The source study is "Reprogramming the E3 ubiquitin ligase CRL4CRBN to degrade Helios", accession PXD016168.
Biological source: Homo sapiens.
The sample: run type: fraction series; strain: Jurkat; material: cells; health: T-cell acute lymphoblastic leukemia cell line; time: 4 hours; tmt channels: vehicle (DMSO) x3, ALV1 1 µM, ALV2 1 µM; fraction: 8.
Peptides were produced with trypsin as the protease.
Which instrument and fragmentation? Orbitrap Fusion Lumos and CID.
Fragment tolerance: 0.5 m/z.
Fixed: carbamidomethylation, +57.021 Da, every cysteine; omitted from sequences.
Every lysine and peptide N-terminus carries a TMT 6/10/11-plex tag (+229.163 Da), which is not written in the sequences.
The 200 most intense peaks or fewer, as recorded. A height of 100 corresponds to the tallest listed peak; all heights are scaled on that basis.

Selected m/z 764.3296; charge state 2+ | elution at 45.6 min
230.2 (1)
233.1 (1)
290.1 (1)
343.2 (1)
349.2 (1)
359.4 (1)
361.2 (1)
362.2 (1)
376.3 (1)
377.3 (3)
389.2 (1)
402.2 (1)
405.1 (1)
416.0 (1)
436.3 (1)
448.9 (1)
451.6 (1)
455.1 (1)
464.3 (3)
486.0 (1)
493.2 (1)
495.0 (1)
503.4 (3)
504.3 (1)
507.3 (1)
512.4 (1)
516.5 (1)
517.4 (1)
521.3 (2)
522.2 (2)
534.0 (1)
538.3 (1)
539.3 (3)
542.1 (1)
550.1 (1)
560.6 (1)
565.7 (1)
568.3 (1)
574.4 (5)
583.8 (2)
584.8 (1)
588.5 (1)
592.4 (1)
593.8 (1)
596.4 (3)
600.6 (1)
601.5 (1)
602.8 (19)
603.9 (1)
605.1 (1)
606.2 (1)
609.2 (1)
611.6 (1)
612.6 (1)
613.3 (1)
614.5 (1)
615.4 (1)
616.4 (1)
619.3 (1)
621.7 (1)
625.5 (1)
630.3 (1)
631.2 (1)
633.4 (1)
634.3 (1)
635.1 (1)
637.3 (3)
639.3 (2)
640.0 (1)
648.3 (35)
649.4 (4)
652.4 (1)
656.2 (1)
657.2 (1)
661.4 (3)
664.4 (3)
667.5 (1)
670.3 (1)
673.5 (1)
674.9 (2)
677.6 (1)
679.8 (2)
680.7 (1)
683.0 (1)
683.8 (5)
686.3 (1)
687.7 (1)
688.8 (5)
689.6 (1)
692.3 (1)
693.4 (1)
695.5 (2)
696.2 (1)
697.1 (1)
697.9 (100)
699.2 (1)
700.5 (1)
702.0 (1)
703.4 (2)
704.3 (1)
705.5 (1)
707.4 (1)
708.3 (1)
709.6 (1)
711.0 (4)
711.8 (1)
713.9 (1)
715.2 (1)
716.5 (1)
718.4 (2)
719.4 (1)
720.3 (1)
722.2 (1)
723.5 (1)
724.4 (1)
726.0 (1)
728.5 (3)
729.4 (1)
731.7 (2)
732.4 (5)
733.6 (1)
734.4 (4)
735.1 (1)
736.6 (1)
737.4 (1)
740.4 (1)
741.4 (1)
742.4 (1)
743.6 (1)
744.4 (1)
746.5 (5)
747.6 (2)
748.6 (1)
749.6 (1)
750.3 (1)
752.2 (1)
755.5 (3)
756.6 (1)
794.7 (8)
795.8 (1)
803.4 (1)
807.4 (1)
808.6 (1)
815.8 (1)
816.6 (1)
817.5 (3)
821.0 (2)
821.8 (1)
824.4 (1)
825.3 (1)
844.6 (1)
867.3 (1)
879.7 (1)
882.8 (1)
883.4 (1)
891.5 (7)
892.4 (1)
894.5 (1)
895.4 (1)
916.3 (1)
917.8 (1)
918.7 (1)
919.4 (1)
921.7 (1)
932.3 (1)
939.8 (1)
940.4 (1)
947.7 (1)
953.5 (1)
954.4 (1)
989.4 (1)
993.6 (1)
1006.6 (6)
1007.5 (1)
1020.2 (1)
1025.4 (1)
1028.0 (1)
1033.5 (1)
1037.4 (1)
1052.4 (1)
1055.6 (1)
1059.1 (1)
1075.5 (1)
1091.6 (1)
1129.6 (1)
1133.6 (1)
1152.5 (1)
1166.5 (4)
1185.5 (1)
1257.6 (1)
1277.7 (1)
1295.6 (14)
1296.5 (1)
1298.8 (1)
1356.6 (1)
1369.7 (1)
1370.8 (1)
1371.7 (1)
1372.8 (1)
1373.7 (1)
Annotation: 522.2 y4, 637.3 y5, 503.4 b2, 574.4 b3, 661.4 b4, 891.5 b6, 1006.6 b7, 1166.5 b8, 1295.6 b9, 734.4 a5, 755.5 precursor-H2O^2, 892.4 b6 13C, 1007.5 b7 13C, 1296.5 b9 13C
Potential peptides:
  LCASTEDCEVD 0.90
Mods: only the fixed ones | Formula: C57[13C]4H99N14[15N]O26S2 | Theoretical neutral mass: 1526.6432 Da | Mass error: +1.0 ppm | Explained intensity: 15% | Bond coverage: 7 of 10 | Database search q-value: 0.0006 | Protein: RAS protein activator like-3 (RASAL3, Q86YV0) | Residues: 532-542 | Protein's organism: Homo sapiens | Observed mass: 1526.645 Da